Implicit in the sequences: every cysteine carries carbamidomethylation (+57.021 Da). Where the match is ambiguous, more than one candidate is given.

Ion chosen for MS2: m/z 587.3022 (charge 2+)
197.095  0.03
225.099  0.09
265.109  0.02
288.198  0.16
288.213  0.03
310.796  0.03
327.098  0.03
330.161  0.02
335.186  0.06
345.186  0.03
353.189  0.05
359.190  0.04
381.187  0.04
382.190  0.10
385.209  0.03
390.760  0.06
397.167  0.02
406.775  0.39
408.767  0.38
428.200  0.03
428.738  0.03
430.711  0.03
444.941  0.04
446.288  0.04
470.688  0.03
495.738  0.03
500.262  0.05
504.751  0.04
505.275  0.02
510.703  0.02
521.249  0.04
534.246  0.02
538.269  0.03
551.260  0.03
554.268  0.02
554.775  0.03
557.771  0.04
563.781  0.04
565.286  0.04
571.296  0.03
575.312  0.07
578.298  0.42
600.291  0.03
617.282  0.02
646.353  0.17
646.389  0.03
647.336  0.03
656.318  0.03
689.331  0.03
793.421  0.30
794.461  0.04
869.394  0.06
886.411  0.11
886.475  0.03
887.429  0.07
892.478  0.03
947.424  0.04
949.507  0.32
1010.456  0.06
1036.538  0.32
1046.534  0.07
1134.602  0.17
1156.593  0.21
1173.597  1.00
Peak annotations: y2 288.20 | y5 575.31 | y6 646.35 | y7 793.42 | y8 892.48 | y9 949.51 | y10 1036.54 | b2 225.10 | b4 381.19 | b9 886.41 | p-H2O++ 578.30 | p 1173.60
Sequences that fit:
- HSGVFAATDLR (prob. 99%)
Error: -3.4 ppm | Explained intensity: 51% | Stretches of unproven order: A7-D9, L10-R11

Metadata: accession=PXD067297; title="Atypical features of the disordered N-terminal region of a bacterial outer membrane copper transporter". Sample: Caulobacter vibrioides NA1000. Experimental condition: strain: NA1000; medium: PYE. The enzyme used for digestion was trypsin. The spectra were recorded on timsTOF Pro.